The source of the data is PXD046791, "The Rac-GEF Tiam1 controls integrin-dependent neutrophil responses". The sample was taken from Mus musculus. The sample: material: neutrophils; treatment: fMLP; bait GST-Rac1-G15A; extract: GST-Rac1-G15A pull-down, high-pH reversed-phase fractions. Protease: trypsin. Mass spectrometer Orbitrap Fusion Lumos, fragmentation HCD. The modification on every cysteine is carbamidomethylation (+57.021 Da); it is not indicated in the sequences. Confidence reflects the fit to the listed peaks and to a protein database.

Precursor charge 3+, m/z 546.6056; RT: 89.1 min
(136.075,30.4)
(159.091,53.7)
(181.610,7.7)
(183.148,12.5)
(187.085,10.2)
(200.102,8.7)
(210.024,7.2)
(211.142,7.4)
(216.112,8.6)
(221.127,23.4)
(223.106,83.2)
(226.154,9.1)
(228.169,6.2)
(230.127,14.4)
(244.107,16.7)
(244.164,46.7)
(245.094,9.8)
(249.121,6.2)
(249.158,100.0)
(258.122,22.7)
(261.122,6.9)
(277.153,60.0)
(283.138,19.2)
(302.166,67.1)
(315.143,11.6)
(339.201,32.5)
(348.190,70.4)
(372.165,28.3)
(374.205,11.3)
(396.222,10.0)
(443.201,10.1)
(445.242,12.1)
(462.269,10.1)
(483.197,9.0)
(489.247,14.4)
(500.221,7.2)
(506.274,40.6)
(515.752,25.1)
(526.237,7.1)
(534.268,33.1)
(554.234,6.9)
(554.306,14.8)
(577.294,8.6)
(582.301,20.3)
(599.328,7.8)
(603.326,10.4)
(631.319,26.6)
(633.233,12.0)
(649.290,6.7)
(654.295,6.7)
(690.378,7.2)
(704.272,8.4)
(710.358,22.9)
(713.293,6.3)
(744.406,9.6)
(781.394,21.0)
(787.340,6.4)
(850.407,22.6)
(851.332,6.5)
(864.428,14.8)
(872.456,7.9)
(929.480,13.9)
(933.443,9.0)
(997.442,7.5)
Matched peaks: {"223.11": "y2 +FG", "277.15": "b2 +YI", "348.19": "b3 +A", "534.27": "b4 +W", "631.32": "b5 +P", "744.41": "b6 +L", "872.46": "b7 +Q", "929.48": "b8 +G", "249.16": "a2", "506.27": "a4", "603.33": "a5", "339.20": "internal PLQ", "372.17": "internal QGW", "396.22": "internal PLQG", "443.20": "internal GWQA", "500.22": "internal QGWQ", "582.30": "internal PLQGW", "710.36": "internal PLQGWQ", "136.08": "imm. Y", "159.09": "imm. W"}
Possible sequences:
1. YIAWPLQGWQATFG, secure, 99%
Modifications: none; Formula: C81H108N18O19; Calculated monoisotopic mass: 1636.8038 Da; Error: -5.4 ppm; Bonds covered: 8 of 13; From protein: Glutathione S-transferase class-mu 26 kDa isozyme (P08515); Stretches of unproven order: Y1-I2, W9-T12, F13-G14